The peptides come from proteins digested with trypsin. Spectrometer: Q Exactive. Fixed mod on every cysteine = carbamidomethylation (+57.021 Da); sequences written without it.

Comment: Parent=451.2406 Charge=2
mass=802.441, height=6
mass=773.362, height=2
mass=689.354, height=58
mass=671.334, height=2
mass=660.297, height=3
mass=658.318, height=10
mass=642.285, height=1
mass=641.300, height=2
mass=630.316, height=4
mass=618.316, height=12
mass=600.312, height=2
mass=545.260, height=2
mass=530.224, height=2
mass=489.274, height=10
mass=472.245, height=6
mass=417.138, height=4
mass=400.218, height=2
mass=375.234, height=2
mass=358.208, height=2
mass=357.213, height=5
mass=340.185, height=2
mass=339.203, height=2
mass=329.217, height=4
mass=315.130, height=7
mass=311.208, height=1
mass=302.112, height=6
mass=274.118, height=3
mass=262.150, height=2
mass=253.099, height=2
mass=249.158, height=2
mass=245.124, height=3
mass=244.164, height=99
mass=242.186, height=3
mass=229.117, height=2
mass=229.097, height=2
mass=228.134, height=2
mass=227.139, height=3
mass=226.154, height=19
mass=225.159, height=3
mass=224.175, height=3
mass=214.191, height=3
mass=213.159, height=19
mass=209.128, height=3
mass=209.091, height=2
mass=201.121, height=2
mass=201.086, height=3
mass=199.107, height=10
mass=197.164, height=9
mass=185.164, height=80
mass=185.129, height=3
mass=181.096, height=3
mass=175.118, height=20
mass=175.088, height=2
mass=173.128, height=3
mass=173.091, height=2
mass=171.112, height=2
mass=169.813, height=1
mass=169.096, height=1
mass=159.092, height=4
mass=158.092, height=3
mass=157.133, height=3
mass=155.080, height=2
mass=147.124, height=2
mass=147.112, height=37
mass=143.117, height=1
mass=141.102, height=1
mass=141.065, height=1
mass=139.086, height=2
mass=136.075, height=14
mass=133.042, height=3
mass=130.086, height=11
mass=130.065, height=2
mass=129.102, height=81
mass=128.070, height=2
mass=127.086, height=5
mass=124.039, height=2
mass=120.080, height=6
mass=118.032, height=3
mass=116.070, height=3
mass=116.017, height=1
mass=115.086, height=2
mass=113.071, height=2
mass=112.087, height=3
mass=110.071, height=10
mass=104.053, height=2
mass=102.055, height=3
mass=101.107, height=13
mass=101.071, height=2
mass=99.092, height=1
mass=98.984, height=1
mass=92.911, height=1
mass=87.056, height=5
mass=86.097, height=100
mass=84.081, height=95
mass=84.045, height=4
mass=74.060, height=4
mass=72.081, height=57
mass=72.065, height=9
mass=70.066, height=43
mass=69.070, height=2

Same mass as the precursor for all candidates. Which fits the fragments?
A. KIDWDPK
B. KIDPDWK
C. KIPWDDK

It is A, KIDWDPK. A count of matched b and y ions gives 6 for A, 4 for B and 3 for C.

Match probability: 0.90
Ions assigned: 70.066 (immonium P); 84.081 (immonium K-NH3); 86.097 (immonium L/I); 101.107 (a_1); 129.102 (y_1-H2O); 130.086 (y_1-NH3); 147.112 (y_1); 159.092 (immonium W); 214.191 (a_2); 224.175 (b_2-H2O); 225.159 (b_2-NH3); 226.154 (y_2-H2O); 227.139 (y_2-NH3); 242.186 (b_2); 244.164 (y_2); 329.217 (a_3); 339.203 (b_3-H2O); 340.185 (b_3-NH3); 357.213 (b_3); 417.138 (int(DWD)); 530.224 (int(IDWD)); 642.285 (y_5-H2O); 658.318 (b_5); 660.297 (y_5)
Another precursor seems to contribute: VIAENLSR, 2+, precursor 451.26. Ions: 175.118 (y_1); 213.159 (b_2); 262.150 (y_2); 375.234 (y_3); 489.274 (y_4); 618.316 (y_5); 689.354 (y_6); 802.441 (y_7)